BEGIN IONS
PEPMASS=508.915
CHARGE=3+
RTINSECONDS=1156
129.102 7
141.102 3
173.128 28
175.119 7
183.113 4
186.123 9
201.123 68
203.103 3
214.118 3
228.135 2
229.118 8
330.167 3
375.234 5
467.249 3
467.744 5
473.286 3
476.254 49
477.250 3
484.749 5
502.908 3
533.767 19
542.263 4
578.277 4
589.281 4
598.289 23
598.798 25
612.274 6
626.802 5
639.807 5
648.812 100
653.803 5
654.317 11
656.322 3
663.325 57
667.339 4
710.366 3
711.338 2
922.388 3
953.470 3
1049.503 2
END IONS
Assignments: y1 175.119, y3 375.234, y5 667.339, y7^2 476.254, y8^2 533.767, y9^2 598.289, y10^2 648.812, b2 229.118, b3 330.167, y7-H2O^2 467.249, y7-NH3^2 467.744, y8-NH3 1049.503, y9-H2O^2 589.281, y10-H2O^2 639.807, a2 201.123, p-H2O^3 502.908
Plausible peptides:
#1 DLTEDQRYEISR [confident, 99%]
Modifications: none; Matched intensity: 61%; Bonds covered: 7 of 11; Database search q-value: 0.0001; Protein's organism: Akkermansia muciniphila; Order not fixed by the main ion series: D1-L2, Q6-R7, Y8-E9, I10-S11

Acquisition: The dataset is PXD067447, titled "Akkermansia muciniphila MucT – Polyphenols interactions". organism=Akkermansia muciniphila ATCC BAA-835. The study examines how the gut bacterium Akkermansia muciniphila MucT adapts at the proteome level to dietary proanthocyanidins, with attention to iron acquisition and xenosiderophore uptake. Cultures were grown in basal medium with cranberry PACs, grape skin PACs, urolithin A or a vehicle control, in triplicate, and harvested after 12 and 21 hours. Conditions of this sample: strain: MucT (ATCC BAA-835); material: cells; medium: basal medium; treatment: vehicle control; time: 12 h. Digest: trypsin. The measurements used Orbitrap Exploris 480 as the mass spectrometer and HCD for fragmentation.